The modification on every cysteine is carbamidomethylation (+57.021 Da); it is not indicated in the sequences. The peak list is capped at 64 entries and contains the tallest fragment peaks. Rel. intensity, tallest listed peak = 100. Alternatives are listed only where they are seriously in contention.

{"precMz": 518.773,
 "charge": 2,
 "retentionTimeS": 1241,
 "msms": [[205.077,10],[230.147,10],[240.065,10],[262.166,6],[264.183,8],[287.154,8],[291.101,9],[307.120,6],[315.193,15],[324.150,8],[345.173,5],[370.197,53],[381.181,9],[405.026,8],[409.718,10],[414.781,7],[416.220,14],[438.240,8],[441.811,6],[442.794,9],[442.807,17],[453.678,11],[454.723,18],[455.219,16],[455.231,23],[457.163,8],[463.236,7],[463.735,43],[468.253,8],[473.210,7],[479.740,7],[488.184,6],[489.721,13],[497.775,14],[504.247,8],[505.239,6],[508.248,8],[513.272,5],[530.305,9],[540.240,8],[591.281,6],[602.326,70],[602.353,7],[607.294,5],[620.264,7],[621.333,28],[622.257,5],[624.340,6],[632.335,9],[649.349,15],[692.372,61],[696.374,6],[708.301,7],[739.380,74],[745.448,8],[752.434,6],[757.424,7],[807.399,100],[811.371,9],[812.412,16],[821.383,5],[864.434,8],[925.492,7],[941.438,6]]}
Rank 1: TKDALEGFR
Confidence: very high
Explained intensity: 25%
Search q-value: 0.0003
From protein: DNA polymerase III subunit gamma/tau (dnaX, A0A0H3C6E2)
Location: 320-328
Measured neutral mass: 1035.531 Da
Order taken from the database: E6-R9
Ion assignments:
m/z 508.248: y4
m/z 621.333: y5
m/z 692.372: y6
m/z 807.399: y7
m/z 468.253: y8²⁺
m/z 230.147: b2
m/z 345.173: b3
m/z 416.220: b4

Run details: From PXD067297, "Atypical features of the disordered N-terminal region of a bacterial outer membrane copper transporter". Organism of origin: Caulobacter vibrioides NA1000. The sample: strain: NA1000; medium: PYE. Digested with trypsin. Note that the instrument was timsTOF Pro.